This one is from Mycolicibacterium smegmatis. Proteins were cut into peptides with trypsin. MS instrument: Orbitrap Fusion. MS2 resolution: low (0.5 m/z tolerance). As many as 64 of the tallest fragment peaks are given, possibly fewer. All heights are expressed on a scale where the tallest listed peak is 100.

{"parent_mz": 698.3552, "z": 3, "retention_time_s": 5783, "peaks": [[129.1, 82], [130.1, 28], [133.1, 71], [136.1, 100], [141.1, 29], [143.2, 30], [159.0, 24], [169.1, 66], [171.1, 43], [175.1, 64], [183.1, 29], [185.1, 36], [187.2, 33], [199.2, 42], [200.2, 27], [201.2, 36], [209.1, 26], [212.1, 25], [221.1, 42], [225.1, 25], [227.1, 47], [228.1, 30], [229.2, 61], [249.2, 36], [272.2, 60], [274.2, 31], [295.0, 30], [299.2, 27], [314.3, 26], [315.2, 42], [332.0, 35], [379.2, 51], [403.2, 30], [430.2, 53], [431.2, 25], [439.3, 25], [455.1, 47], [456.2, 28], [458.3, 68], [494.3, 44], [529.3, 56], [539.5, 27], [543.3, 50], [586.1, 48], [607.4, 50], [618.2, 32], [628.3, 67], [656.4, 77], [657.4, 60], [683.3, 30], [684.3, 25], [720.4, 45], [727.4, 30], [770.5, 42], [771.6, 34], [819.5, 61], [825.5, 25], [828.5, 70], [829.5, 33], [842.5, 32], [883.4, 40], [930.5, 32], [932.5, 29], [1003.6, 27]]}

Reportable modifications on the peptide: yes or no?
No modification to report.

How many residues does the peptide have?
The peptide has 19 residues.

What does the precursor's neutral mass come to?
It is 2092.044 Da, since (m/z − 1.00728) × 3 gives that value.

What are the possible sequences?
NLNNLDPEIDLDVVAGEPR
Est. probability: 99%

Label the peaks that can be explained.
y4 (458.3), y6 (628.3), y1 (175.1), y15 2+ (819.5), y2 (272.2), y5 (529.3), y8 (842.5), y7 (727.4), a3 (314.3), y8-NH3 (825.5)

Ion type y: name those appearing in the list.
y1, y2, y4, y5, y6, y7, y8 and y15.

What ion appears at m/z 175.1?
m/z 175.1: y1, the last residue (R), charge 1+.